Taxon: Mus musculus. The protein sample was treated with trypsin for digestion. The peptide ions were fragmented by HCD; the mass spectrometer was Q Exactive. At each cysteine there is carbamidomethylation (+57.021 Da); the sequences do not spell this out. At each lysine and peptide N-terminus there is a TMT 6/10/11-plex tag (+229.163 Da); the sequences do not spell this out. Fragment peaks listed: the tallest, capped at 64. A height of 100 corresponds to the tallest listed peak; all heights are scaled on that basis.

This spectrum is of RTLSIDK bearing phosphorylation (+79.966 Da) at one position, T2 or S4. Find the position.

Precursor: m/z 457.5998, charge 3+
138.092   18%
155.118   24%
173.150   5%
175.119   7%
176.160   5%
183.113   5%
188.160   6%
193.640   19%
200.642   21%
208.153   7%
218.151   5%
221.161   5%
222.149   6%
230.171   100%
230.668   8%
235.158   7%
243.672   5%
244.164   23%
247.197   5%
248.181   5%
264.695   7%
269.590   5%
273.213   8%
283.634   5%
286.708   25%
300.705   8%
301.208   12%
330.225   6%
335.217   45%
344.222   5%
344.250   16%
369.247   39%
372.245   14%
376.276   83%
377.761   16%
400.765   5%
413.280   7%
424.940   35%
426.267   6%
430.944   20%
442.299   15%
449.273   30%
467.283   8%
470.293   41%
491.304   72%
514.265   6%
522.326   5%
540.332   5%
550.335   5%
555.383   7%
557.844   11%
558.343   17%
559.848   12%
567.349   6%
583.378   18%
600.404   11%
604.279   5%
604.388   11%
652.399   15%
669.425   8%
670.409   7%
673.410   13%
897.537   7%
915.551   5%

The modification is assigned to S4: RTLS[Phospho]IDK. b2^2+ at 244.164, b3^2+ at 300.705 and b3 at 600.404 will fit S4 but will not fit T2.

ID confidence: fairly confident, 85%
Other possibilities: RTIS[Phospho]LDK [doubtful, 15%]
Peak assignments for the first candidate: {"b1^2+": 193.640, "tag ion": 230.171, "b2-H2O^2+": 235.158, "b2^2+": 244.164, "b3^2+": 300.705, "b4-H3PO4^2+": 335.217, "y1": 376.276, "prec-H3PO4^3+": 424.940, "b6-H3PO4^2+": 449.273, "b2-NH3": 470.293, "y2": 491.304, "b3-NH3": 583.378, "b3": 600.404, "y3": 604.388, "b4-H3PO4": 669.425, "y4-H3PO4": 673.410, "b6-H3PO4": 897.537}